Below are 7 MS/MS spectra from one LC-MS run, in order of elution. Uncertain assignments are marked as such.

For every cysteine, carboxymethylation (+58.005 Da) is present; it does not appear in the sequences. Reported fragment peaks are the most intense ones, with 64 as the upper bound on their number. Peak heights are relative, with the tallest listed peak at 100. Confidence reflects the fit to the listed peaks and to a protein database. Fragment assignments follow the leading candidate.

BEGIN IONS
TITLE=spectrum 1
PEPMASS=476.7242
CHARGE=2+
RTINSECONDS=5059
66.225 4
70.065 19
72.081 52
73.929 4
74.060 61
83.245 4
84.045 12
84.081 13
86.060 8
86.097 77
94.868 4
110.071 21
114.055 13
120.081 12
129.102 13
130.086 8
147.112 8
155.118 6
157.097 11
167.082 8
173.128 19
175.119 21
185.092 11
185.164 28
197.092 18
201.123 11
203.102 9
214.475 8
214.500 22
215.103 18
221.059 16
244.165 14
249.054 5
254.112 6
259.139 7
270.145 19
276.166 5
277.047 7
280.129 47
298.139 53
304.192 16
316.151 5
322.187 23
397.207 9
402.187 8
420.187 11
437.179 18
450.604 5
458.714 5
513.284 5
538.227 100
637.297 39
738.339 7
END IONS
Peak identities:
mz,ion
175.119,y1 +R
276.166,y2 +T
437.179,y3 +C
538.227,y4 +T
637.297,y5 +V
738.339,y6 +T
114.055,b1 +(ac)-A
215.103,b2 +T
316.151,b3 +T
259.139,y2-NH3
197.092,b2-H2O
298.139,b3-H2O
397.207,b4-H2O
86.060,a1
72.081,imm V
74.060,imm T
ID: (ac)-ATTVTCTR
ID confidence: 99%
Mods: acetylation on the N-terminus | Elemental formula: C37H65N11O16S | Calculated mass: 951.4331 Da | Precursor error: +0.7 ppm | Observed mass: 951.434 Da | Order taken from the database: none

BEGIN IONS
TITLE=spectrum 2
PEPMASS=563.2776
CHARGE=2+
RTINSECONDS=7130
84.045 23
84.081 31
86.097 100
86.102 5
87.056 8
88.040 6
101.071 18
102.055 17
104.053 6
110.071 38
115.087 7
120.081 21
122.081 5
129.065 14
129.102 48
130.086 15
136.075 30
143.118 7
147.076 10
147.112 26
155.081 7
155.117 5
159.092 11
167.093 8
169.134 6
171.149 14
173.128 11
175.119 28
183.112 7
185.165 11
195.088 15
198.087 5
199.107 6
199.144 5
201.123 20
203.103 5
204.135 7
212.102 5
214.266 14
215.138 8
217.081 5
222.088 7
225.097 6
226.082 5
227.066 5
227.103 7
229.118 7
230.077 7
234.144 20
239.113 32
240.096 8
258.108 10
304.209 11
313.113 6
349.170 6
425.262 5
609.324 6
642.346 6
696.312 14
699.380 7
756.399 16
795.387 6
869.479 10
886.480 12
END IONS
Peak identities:
mz,ion
147.112,y1 +K
234.144,y2 +S
349.170,y3 +D
609.324,y5 +FI
129.102,y1-H2O
130.086,y1-NH3
226.082,b2-H2O
227.066,b2-NH3
313.113,b3-H2O
101.071,a1
84.045,imm Q-NH3
84.081,imm K-NH3
86.097,imm L/I
88.040,imm D
120.081,imm F
ID: QDSSVFIDSK
ID confidence: 90%
Mods: none | Elemental formula: C48H76N12O19 | Calculated mass: 1124.5350 Da | Precursor error: +5.0 ppm | Protein: Arf-GAP with coiled-coil, ANK repeat and PH domain-containing protein (ACAP2, U3EH89) | Observed mass: 1124.541 Da | Order taken from the database: Q1-V5, F6-I7

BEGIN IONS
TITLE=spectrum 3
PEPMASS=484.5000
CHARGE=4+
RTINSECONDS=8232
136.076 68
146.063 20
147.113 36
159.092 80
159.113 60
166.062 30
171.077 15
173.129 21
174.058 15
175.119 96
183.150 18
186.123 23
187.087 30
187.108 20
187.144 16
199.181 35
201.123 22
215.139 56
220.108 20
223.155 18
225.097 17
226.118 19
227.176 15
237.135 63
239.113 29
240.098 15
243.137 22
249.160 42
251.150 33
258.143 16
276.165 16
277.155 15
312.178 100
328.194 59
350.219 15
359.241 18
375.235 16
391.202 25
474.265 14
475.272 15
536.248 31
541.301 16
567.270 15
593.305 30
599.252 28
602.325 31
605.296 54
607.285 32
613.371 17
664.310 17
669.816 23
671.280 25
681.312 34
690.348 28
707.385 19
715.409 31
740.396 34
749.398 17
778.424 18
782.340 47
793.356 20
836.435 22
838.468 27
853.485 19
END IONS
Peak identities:
mz,ion
175.119,y1 +R
359.241,y3 +AL
474.265,y4 +D
602.325,y5 +Q
715.409,y6 +L
239.113,b2 +HT
ID: HTPTSHPDHPLLQDALR
ID confidence: 90%
Mods: none | Elemental formula: C84H131N27O26 | Calculated mass: 1933.9759 Da | Precursor error: -2.6 ppm | Protein: BCR activator of RhoGEF and GTPase (BCR, F7HKT7) | Observed mass: 1933.971 Da | Order taken from the database: H1-T2, P3-L11, A15-L16

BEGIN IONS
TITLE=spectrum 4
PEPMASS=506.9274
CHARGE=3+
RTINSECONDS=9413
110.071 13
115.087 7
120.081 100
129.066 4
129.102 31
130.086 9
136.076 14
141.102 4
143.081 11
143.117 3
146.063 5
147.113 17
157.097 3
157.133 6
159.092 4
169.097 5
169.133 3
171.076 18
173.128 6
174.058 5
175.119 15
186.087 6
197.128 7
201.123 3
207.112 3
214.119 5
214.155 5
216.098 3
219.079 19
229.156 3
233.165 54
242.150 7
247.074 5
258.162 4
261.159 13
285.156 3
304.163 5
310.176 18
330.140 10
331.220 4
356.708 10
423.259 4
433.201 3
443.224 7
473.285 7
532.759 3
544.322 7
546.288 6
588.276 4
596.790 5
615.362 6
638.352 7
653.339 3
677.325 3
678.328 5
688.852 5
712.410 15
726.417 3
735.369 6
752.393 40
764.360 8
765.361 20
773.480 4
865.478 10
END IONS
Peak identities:
mz,ion
175.119,y1 +R
331.220,y2 +R
532.759,y9 2+
596.790,y10 2+ +Q
653.339,y11 2+ +I
688.852,y12 2+ +A
143.081,b2 +AA
214.119,b3 +A
588.276,y10-NH3 2+
115.087,a2
ID: AAAIQTMSLDADRR
ID confidence: 90%
Mods: none | Elemental formula: C61H107N21O22S | Calculated mass: 1517.7620 Da | Precursor error: -1.1 ppm | Protein: Semaphorin-7A (SEMA7A, U3NLN1) | Observed mass: 1517.760 Da | Order taken from the database: T6-D12

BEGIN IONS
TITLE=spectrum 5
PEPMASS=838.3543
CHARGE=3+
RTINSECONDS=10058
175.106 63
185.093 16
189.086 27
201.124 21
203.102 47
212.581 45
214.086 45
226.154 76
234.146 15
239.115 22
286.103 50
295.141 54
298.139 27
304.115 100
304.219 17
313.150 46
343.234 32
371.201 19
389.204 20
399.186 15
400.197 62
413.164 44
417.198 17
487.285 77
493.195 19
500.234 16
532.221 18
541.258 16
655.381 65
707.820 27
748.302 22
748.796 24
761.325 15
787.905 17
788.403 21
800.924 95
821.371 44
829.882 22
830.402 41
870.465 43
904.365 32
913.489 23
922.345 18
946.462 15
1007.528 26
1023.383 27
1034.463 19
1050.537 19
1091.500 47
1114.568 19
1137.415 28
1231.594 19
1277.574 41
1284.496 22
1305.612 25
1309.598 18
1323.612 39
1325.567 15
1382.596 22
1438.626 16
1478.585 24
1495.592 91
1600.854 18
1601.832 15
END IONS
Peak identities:
mz,ion
234.146,y2 +SK
371.201,y3 +H
532.221,y4 +C
761.325,y6 +TQ
922.345,y7 +C
1023.383,y8 +T
1137.415,y9 +N
1284.496,y10 +F
1495.592,y12 +PN
748.302,y12 2+
904.365,y15 2+ +PSQ
189.086,b2 +TS
304.115,b3 +D
417.198,b4 +L
1478.585,y12-NH3
286.103,b3-H2O
399.186,b4-H2O
500.234,b5-H2O
389.204,a4
295.141,internal PSQ-H2O
313.150,internal PSQ
ID: TSDLTSTPSQPNFNTCTQCHSK
ID confidence: 99%
Mods: only the fixed ones | Elemental formula: C101H157N29O42S2 | Calculated mass: 2512.0482 Da | Precursor error: -2.8 ppm | Protein: Bassoon presynaptic cytomatrix protein (BSN, F6T4B8) | Observed mass: 2512.041 Da | Order taken from the database: T1-S2, T5-T7, P8-Q10, P11-N12, T17-Q18, S21-K22

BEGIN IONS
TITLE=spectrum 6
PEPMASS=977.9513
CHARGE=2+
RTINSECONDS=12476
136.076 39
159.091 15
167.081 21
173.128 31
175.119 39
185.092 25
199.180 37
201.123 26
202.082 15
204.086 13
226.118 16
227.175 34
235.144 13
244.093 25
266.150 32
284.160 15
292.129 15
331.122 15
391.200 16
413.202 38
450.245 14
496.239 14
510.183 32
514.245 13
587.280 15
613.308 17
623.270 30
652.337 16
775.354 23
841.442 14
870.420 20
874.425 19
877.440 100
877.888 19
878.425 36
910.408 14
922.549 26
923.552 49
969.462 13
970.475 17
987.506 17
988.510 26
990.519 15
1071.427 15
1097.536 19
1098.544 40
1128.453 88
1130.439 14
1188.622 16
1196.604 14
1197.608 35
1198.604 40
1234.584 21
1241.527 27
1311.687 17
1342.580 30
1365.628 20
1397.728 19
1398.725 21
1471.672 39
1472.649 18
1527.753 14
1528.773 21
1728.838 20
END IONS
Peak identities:
mz,ion
510.183,y4
623.270,y5 +I
910.408,y8 +TSV
1071.427,y9 +C
1128.453,y10 +G
1241.527,y11 +L
1342.580,y12 +T
877.888,y16 2+
201.123,b2 +SL
613.308,b6
173.128,a2
266.150,internal PSV-H2O
284.160,internal PSV
413.202,internal PSVE
514.245,internal PSVET
ID: SLPSVETLGCTSVICSDK
ID confidence: 65%
Other possibilities: SLPSEVTLGCTSVICSDK - 25%
The order of two neighbouring residues is in doubt.
Observed mass: 1953.888 Da

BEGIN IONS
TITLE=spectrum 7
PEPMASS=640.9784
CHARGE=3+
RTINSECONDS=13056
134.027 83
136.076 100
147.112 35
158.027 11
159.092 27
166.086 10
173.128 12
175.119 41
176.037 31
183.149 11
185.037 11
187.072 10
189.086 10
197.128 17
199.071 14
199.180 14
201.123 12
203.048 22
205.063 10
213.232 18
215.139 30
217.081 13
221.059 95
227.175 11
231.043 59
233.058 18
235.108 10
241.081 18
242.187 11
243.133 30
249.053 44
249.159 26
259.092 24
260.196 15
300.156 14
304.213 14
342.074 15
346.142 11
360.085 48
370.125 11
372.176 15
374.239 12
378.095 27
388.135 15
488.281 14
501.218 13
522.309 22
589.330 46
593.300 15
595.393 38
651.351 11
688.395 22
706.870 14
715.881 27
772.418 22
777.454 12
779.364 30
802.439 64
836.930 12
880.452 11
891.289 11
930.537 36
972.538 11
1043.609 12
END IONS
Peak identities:
mz,ion
147.112,y1 +K
260.196,y2 +L
374.239,y3 +N
488.281,y4 +N
589.330,y5 +T
688.395,y6 +V
802.439,y7 +N
930.537,y8 +K
1043.609,y9 +L
522.309,y9 2+
651.351,y11 2+ +EE
715.881,y12 2+ +E
772.418,y13 2+ +L
836.930,y14 2+ +E
880.452,y15 2+ +S
249.053,b2 +CS
378.095,b3 +E
242.187,y2-H2O
706.870,y12-H2O 2+
231.043,b2-H2O
360.085,b3-H2O
134.027,a1
221.059,a2
173.128,internal VT-CO
189.086,internal SE-CO
199.071,internal SE-H2O
201.123,internal VT
215.139,internal EL-CO
217.081,internal SE
241.081,internal EE-H2O
243.133,internal EL
259.092,internal EE
370.125,internal EEE-H2O
372.176,internal ELE
388.135,internal EEE
501.218,internal ELEE
ID: CSELEEELKNVTNNLK
ID confidence: 99%
Mods: only the fixed ones | Elemental formula: C79H133N21O32S | Calculated mass: 1919.9146 Da | Precursor error: -0.7 ppm | Observed mass: 1919.913 Da | Order taken from the database: none

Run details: Species listed for the study: Callithrix jacchus and Mus musculus. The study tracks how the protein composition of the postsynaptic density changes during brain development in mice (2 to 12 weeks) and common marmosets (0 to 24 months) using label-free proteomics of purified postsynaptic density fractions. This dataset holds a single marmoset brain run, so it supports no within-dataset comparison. Sample details: health: normal; time: adult; extract: postsynaptic density fraction. Digest: trypsin. Fragmentation was carried out by HCD, with Q Exactive HF-X as the instrument.